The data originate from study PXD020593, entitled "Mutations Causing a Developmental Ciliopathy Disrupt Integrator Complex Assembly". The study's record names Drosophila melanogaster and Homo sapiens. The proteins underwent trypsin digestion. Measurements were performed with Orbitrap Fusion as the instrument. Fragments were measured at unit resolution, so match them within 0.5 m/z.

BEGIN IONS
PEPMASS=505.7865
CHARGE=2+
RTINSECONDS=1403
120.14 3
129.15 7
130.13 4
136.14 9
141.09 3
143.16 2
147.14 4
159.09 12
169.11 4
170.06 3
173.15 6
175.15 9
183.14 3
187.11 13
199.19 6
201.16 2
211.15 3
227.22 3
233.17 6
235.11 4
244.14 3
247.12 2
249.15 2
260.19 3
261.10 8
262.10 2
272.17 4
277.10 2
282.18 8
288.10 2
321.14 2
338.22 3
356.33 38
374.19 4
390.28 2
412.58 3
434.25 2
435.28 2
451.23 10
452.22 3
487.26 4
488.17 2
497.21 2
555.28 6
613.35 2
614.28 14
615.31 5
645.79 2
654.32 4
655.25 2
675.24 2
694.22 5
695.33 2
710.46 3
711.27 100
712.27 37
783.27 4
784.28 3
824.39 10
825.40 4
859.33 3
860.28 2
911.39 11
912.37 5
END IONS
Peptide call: VSIPYIYR
ID confidence: 0.99
Elemental formula: C49H75N11O12 | Monoisotopic mass: 1009.5597 Da | Cleavages seen: 7 of 7 | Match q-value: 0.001 | Precursor neutral mass: 1009.558 Da | Order taken from the database: none
Fragment assignments: 175.15 (y1), 338.22 (y2), 451.23 (y3), 614.28 (y4), 711.27 (y5), 356.33 (y5^2+), 824.39 (y6), 911.39 (y7), 187.11 (b2), 321.14 (y2-NH3), 694.22 (y5-NH3), 169.11 (b2-H2O), 282.18 (b3-H2O), 159.09 (a2), 272.17 (a3), 136.14 (immonium Y), 452.22 (y3 iso1), 615.31 (y4 iso1), 695.33 (y5-NH3 iso1), 712.27 (y5 iso1), 825.40 (y6 iso1), 912.37 (y7 iso1)